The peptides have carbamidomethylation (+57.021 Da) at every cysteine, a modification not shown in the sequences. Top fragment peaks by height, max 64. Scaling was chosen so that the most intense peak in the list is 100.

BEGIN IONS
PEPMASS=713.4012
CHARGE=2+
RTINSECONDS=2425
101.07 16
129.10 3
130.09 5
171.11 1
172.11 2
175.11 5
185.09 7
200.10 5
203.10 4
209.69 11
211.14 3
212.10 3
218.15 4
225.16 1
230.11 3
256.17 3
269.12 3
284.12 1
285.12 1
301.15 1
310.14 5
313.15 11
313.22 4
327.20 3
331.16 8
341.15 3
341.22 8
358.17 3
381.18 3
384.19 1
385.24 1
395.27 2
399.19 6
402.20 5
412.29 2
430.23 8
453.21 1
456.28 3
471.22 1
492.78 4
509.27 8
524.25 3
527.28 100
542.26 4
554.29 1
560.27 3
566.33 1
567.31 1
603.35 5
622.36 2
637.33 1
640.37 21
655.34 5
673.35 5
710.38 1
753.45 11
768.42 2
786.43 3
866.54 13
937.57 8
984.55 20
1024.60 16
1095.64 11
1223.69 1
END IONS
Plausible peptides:
1. TTQASALILPPDAK	99%
Formula: C63H108N16O21
Calculated monoisotopic mass: 1424.7875 Da
Precursor mass error: +0.2 ppm
Intensity explained: 79%
Source protein: UDP-3-O-acylglucosamine N-acyltransferase (lpxD, Q55612)
Peaks accounted for: 218.15 -> y_2 +AK, 430.23 -> y_4 +PD, 527.28 -> y_5 +P, 640.37 -> y_6 +L, 753.45 -> y_7 +I, 866.54 -> y_8 +L, 937.57 -> y_9 +A, 1024.60 -> y_10 +S, 1095.64 -> y_11 +A, 1223.69 -> y_12 +Q, 203.10 -> b_2 +TT, 331.16 -> b_3 +Q, 402.20 -> b_4 +A, 560.27 -> b_6 +SA, 673.35 -> b_7 +L, 786.43 -> b_8 +I, 129.10 -> y_1-H2O, 130.09 -> y_1-NH3, 509.27 -> y_5-H2O, 622.36 -> y_6-H2O, 603.35 -> y_12-H2O++, 185.09 -> b_2-H2O, 313.15 -> b_3-H2O, 384.19 -> b_4-H2O, 471.22 -> b_5-H2O, 542.26 -> b_6-H2O, 655.34 -> b_7-H2O, 768.42 -> b_8-H2O, 175.11 -> a_2, 172.11 -> internal QA-CO, 200.10 -> internal QA, 211.14 -> internal LP, 212.10 -> internal TQ-H2O, 230.11 -> internal TQ, 284.12 -> internal PDA, 301.15 -> internal TQA, 310.14 -> internal PPD, 358.17 -> internal QASA, 381.18 -> internal PPDA, 385.24 -> internal SALI, 101.07 -> imm Q

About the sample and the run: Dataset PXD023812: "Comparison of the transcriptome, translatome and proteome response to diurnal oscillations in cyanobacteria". The biological material was derived from Synechocystis sp. PCC 6803 substr. GT-I. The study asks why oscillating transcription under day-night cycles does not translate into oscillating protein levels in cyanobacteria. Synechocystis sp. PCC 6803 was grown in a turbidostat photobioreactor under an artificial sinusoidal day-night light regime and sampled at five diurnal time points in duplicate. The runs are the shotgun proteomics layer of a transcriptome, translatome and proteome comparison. The enzyme used for digestion was trypsin. For these measurements the instrument was Q Exactive HF and fragmentation was done by HCD.